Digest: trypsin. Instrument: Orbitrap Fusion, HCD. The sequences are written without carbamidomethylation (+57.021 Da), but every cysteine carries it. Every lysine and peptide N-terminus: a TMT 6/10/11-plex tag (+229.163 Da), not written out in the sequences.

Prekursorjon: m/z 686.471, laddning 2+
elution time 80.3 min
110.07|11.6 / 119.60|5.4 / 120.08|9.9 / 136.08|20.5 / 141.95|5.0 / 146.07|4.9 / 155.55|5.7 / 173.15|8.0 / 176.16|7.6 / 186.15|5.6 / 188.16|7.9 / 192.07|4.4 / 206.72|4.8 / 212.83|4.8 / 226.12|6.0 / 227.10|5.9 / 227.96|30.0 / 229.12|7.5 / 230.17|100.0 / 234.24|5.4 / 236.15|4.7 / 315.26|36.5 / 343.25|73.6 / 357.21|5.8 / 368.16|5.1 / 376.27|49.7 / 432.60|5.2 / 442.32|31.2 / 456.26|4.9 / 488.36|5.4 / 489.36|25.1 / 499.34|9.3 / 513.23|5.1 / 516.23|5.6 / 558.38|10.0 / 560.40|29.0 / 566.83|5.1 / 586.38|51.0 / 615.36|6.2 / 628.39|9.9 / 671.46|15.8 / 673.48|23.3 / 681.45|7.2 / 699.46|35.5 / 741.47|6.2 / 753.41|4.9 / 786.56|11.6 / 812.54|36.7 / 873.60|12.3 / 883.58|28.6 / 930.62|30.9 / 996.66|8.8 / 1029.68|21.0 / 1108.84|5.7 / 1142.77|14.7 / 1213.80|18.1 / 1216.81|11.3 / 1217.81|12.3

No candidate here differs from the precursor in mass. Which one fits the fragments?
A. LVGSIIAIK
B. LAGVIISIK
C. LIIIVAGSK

Option A: LVGSIIAIK.

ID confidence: 0.99
Assignments: 230.17 = whole tag | 343.25 = b1 | 586.38 = b4 | 376.27 = y1 | 812.54 = b6 | 315.26 = a1 | 699.46 = b5 | 442.32 = b2 | 930.62 = y7 | 560.40 = y3 | 883.58 = b7 | 489.36 = y2 | 673.48 = y4 | 1029.68 = y8 | 671.46 = a5 | 873.60 = y6 | 786.56 = y5 | 558.38 = a4 | 499.34 = b3 | 996.66 = b8 | 681.45 = b5-18 | 357.21 = internal-VGSI